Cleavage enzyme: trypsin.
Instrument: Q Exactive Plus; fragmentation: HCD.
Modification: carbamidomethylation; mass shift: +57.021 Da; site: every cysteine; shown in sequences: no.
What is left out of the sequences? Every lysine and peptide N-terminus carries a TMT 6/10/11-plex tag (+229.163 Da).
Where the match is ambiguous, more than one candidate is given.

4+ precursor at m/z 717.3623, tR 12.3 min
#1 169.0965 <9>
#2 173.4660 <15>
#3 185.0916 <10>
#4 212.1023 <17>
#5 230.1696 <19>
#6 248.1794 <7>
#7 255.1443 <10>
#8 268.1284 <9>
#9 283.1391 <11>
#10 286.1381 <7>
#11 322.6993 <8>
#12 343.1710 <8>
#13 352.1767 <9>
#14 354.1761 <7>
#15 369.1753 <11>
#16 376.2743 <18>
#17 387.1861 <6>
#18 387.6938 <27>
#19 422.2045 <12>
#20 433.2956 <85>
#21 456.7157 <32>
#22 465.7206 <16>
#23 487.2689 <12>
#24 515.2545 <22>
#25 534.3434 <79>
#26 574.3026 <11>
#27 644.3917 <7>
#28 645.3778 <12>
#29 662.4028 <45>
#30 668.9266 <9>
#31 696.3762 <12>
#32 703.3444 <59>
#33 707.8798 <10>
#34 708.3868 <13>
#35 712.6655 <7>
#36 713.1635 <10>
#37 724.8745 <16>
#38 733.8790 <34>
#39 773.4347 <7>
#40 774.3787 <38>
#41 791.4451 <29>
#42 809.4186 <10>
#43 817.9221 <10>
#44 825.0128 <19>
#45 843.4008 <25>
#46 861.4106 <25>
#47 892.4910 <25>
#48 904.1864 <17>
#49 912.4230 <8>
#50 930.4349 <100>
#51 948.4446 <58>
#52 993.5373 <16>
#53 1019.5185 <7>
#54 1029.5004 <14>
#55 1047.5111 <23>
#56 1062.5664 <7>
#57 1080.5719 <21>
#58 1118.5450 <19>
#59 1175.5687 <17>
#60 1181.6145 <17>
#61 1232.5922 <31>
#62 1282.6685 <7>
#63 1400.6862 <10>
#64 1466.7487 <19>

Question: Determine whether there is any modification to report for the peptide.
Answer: No.

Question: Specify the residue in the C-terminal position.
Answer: Lysine, i.e. K.

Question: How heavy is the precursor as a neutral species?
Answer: In daltons, 2865.420, from (m/z − 1.00728) × 4.

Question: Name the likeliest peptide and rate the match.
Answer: QESEASSVAGGPAPSTTSTTEQTGK [99%]

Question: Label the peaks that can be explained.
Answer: 930.4349 = b7-H2O | 433.2956 = y2 | 534.3434 = y3 | 703.3444 = b4 | 948.4446 = b7 | 662.4028 = y4 | 774.3787 = b5 | 733.8790 = y12^2 | 1232.5922 = b11 | 791.4451 = y5 | 843.4008 = b6-H2O | 861.4106 = b6 | 892.4910 = y6 | 1047.5111 = b8 | 1080.5719 = y8 | 1118.5450 = b9 | 1466.7487 = y12 | 230.1696 = cleaved tag | 376.2743 = y1 | 1175.5687 = b10 | 212.1023 = int. GGP | 1181.6145 = y9 | 724.8745 = y12-H2O^2 | 993.5373 = y7 | 1029.5004 = b8-H2O | 645.3778 = y4-NH3 | 487.2689 = b2 | 574.3026 = b3 | 283.1391 = int. AGGP | 1400.6862 = b13 | 185.0916 = int. PS | 817.9221 = y14^2 | 268.1284 = int. PST-H2O | 169.0965 = int. PA | 322.6993 = y4-H2O^2 | 286.1381 = int. PST | 773.4347 = y5-H2O | 1019.5185 = a8 | 1282.6685 = y10 | 1062.5664 = y8-H2O | 644.3917 = y4-H2O | 387.1861 = int. PSTT

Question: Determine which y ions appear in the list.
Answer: y1, y2, y3, y4, y5, y6, y7, y8, y9, y10, y12 and y14.